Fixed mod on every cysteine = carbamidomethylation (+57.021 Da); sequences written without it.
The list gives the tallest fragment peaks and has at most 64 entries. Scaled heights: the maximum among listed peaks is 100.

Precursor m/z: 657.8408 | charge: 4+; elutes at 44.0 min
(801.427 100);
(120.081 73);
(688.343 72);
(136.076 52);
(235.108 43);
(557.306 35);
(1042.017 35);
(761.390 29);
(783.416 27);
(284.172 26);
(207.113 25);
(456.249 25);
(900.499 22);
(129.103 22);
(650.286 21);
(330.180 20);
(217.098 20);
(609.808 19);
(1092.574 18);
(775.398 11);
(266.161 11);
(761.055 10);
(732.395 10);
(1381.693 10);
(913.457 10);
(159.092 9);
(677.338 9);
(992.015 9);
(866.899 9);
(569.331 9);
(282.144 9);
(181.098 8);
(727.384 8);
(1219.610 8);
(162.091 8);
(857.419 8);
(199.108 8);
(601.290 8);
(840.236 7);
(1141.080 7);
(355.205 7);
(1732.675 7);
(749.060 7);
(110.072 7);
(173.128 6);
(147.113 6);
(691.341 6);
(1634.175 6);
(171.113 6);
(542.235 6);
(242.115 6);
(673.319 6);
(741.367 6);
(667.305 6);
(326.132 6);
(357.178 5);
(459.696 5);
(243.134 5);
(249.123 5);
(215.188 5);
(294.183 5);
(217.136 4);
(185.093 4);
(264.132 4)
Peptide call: FSLPTTGVLYKEDNYVIMTTAHK
Estimated confidence: very high, 99%
Mods: none
Error: +1.4 ppm
Intensity explained: 71%
Cleavages seen: 14 of 22
Organism: Homo sapiens
Peak annotations: 147.11 y1 | 284.17 y2 | 355.21 y3 | 456.25 y4 | 557.31 y5 | 688.34 y6 | 801.43 y7 | 900.50 y8 | 775.40 y13 2+ | 913.46 y15 2+ | 1042.02 y18 2+ | 1092.57 y19 2+ | 1141.08 y20 2+ | 761.06 y20 3+ | 235.11 b2 | 129.10 y1-H2O | 266.16 y2-H2O | 783.42 y7-H2O | 217.10 b2-H2O | 330.18 b3-H2O | 207.11 a2 | 171.11 internal PT-CO | 181.10 internal PT-H2O | 199.11 internal PT | 357.18 internal PTTG | 569.33 internal PTTGVL | 110.07 imm H | 120.08 imm F | 136.08 imm Y

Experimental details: The sample under study is from Homo sapiens. Spectra were acquired by HCD fragmentation.